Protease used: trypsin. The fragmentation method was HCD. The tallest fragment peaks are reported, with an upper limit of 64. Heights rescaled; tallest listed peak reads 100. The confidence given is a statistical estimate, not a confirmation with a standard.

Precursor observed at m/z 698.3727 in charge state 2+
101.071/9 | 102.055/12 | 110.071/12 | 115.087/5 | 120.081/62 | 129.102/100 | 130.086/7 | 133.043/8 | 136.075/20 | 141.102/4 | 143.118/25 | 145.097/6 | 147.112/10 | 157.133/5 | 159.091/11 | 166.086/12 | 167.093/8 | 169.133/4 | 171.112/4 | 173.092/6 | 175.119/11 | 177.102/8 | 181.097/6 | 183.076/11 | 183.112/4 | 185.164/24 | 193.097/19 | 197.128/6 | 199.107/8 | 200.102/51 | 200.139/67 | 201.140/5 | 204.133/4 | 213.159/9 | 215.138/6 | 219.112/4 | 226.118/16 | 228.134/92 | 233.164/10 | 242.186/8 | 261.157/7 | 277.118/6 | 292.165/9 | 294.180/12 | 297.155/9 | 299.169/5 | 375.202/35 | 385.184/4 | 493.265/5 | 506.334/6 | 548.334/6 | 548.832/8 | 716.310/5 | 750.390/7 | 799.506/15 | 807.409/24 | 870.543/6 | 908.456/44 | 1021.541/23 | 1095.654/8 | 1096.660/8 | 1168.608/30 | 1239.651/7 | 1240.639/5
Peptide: [Carbamidomethyl]-VAFITGGGSGIGFR
Chance of being right: 85%
Modifications: carbamidomethylation on the N-terminus
Formula: C63H98N18O18
Intensity explained: 57%
Cleavages seen: 7 of 13
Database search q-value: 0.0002
Neutral mass: 1394.731 Da
Residues the ladder does not order: G7-F13
Peak identities: imm(F) = 120.081 | a1+ = 129.102 | int(GI-CO) = 143.118 | int(GI) = 171.112 | y1+ = 175.119 | int(IT-H2O) = 197.128 | a2+ = 200.139 | a2+ iso1 = 201.140 | int(IT) = 215.138 | int(AF) = 219.112 | b2+ = 228.134 | int(FI-CO) = 233.164 | int(FI) = 261.157 | b3+ = 375.202 | y8+ = 750.390 | y9+ = 807.409 | y10+ = 908.456 | y11+ = 1021.541 | y12+ = 1168.608 | y13+ = 1239.651